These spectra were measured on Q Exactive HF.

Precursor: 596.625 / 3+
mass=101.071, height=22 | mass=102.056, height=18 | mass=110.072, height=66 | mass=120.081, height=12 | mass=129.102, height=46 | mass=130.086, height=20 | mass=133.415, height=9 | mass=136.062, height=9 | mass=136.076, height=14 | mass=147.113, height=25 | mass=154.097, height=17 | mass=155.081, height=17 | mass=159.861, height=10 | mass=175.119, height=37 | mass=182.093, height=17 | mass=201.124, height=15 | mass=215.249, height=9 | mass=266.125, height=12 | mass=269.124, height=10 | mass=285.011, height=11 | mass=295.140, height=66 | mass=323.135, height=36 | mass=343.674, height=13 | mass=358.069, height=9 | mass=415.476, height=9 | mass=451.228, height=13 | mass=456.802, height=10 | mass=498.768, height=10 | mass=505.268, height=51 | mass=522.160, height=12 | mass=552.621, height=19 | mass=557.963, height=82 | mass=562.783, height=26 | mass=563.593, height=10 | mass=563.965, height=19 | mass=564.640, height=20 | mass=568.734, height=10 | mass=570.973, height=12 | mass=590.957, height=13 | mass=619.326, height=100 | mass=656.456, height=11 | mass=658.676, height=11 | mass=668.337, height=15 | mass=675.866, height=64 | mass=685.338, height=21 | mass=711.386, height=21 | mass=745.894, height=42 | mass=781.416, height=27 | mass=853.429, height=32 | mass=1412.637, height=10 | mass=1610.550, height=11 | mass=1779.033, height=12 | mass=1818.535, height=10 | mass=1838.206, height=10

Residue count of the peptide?
Its length is 15 residues.

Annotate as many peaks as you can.
| m/z | ion |
|---|---|
| 175.119 | y1 |
| 451.228 | y3 |
| 685.338 | y5 |
| 853.429 | y7 |
| 505.268 | y8²⁺ |
| 562.783 | y9²⁺ |
| 619.326 | y10²⁺ |
| 675.866 | y11²⁺ |
| 711.386 | y12²⁺ |
| 745.894 | y13-H3PO4²⁺ |
| 781.416 | y14-H3PO4²⁺ |
| 182.093 | b2-H2O |
| 269.124 | b3-H3PO4 |
| 101.071 | a1 |
| 563.965 | p-H3PO4³⁺ |
| 102.056 | E immonium |
| 110.072 | H immonium |
| 120.081 | F immonium |

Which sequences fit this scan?
QAS(ph)ALIDRPAPHFER - 0.99

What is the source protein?
Protein 4.1 (EPB41, P11171), residues 519 to 533.

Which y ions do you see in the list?
y1, y3, y5, y7, y8, y9, y10, y11 and y12.

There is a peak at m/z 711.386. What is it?
m/z 711.386 represents y12²⁺, namely the last 12 residues (ALIDRPAPHFER), charge 2+.